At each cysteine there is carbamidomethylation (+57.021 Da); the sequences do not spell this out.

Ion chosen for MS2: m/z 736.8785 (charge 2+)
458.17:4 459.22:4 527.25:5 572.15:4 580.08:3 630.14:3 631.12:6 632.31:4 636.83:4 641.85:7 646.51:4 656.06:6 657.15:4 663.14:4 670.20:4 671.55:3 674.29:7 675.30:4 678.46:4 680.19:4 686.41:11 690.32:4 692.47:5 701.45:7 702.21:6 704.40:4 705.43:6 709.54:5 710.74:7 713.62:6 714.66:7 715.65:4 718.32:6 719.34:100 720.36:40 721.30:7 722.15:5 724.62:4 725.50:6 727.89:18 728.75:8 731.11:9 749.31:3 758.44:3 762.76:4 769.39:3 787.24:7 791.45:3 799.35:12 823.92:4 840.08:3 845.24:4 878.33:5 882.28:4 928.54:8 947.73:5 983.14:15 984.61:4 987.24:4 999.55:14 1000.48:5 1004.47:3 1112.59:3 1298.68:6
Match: EACIAELNLNAVR
Conf.: very strong, 99%
Alternatives: none found
Modified residues: only the fixed ones | Elemental formula: C61H105N19O21S | Calculated monoisotopic mass: 1471.7453 Da | Explained intensity: 19% | Bond coverage: 6 of 12 | Species: Escherichia coli | Neutral mass: 1471.742 Da | Peptide ends: one end was not made by the enzyme | Order not shown by the fragments: E1-C3, N8-V12
Peaks accounted for: 727.89 -> precursor-18^2, 999.55 -> y(9), 799.35 -> y(7), 686.41 -> y(6), 928.54 -> y(8), 674.29 -> b(6), 1298.68 -> b(12), 1000.48 -> y(9) isotope, 527.25 -> b(5)-18, 1112.59 -> y(10), 769.39 -> b(7)-18

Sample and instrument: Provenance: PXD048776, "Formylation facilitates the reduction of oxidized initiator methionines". The biological source of the sample is Escherichia coli. Sample details: method: C18 nanoLC, Orbitrap Fusion Lumos, positive mode, DDA CID. The digestion used trypsin. Fragmentation type: CID. MS2 resolution: low (0.5 m/z tolerance).